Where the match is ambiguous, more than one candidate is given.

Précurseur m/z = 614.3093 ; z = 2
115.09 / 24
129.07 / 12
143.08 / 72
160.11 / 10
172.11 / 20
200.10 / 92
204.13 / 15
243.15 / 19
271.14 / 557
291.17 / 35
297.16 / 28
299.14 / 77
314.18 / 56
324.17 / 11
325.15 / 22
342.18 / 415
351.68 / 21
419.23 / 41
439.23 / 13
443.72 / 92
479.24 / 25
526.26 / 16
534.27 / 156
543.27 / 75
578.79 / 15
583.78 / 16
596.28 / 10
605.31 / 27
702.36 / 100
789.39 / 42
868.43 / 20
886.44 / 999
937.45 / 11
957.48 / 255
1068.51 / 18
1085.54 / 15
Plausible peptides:
  AAQAPSPWGASGK	99%
Mods: none
Formula: C54H82N16O17
Calculated monoisotopic mass: 1226.6044 Da
Precursor mass error: -0.3 ppm
Share of listed intensity explained: 97%
Bond coverage: 10 of 12
Observed mass: 1226.604 Da
Order taken from the database: G9-A10, G12-K13
What each peak is:
204.13,y2 +GK
291.17,y3 +S
419.23,y5 +GA
605.31,y6 +W
702.36,y7 +P
351.68,y7(2+)
789.39,y8 +S
886.44,y9 +P
443.72,y9(2+)
957.48,y10 +A
479.24,y10(2+)
1085.54,y11 +Q
543.27,y11(2+)
578.79,y12(2+) +A
143.08,b2 +AA
271.14,b3 +Q
342.18,b4 +A
439.23,b5 +P
526.26,b6 +S
937.45,b10
868.43,y9-H2O
1068.51,y11-NH3
534.27,y11-H2O(2+)
324.17,b4-H2O
325.15,b4-NH3
115.09,a2
243.15,a3
314.18,a4
129.07,GA internal
172.11,AQ-CO internal
200.10,AQ internal
297.16,QAP internal
596.28,PSPWGA internal

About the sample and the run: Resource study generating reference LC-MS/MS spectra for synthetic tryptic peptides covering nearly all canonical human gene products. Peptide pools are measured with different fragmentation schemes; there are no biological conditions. Recorded for this sample: run type: standard. Fragmentation was done with HCD. Source: synthetic peptides.